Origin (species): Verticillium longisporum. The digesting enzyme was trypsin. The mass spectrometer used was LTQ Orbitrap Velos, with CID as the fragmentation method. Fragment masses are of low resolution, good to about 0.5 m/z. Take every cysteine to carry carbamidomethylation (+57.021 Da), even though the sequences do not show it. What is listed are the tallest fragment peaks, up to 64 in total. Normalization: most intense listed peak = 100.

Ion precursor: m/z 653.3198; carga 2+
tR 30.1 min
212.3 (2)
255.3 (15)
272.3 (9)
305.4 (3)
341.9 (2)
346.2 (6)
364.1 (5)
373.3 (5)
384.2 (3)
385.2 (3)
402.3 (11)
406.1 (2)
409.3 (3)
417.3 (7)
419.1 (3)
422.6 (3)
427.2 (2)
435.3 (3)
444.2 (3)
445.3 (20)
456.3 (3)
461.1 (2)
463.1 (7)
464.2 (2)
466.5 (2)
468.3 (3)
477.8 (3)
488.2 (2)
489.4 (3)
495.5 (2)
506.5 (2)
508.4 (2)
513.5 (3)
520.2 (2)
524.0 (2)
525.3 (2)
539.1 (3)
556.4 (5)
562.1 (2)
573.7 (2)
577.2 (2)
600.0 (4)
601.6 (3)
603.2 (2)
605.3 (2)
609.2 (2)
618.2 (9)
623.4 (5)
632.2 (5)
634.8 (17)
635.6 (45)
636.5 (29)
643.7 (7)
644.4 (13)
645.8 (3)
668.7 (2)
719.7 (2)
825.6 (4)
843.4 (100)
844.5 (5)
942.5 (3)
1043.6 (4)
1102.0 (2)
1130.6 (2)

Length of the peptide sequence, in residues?
Residue count: 12.

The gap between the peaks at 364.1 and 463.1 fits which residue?
The gap amounts to 99.0; the matching residue is valine (V) at residue mass 99.1.

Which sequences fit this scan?
FDTVPQEGLDGK (firm)

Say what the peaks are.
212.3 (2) ?
255.3 (15) ?
272.3 (9) ?
305.4 (3) ?
341.9 (2) ?
346.2 (6) b3-H2O
364.1 (5) b3
373.3 (5) ?
384.2 (3) ?
385.2 (3) ?
402.3 (11) ?
406.1 (2) ?
409.3 (3) ?
417.3 (7) ?
419.1 (3) ?
422.6 (3) ?
427.2 (2) ?
435.3 (3) ?
444.2 (3) ?
445.3 (20) b4-H2O
456.3 (3) ?
461.1 (2) ?
463.1 (7) b4
464.2 (2) b4+i
466.5 (2) ?
468.3 (3) ?
477.8 (3) ?
488.2 (2) ?
489.4 (3) ?
495.5 (2) ?
506.5 (2) ?
508.4 (2) ?
513.5 (3) ?
520.2 (2) ?
524.0 (2) ?
525.3 (2) ?
539.1 (3) ?
556.4 (5) ?
562.1 (2) ?
573.7 (2) ?
577.2 (2) ?
600.0 (4) ?
601.6 (3) ?
603.2 (2) ?
605.3 (2) ?
609.2 (2) ?
618.2 (9) y6
623.4 (5) ?
632.2 (5) ?
634.8 (17) ?
635.6 (45) ?
636.5 (29) ?
643.7 (7) ?
644.4 (13) precursor-H2O^2
645.8 (3) ?
668.7 (2) ?
719.7 (2) ?
825.6 (4) ?
843.4 (100) y8
844.5 (5) y8+i
942.5 (3) y9
1043.6 (4) y10
1102.0 (2) ?
1130.6 (2) ?

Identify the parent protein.
Glucose-methanol-choline oxidoreductase N-terminal domain-containing protein (BN1723_015435, A0A0G4MXX7), residues 569 to 580 (shared; other genes: 5).

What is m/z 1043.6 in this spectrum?
Assignment for m/z 1043.6: y10, i.e. the last 10 residues (TVPQEGLDGK), charge 1+.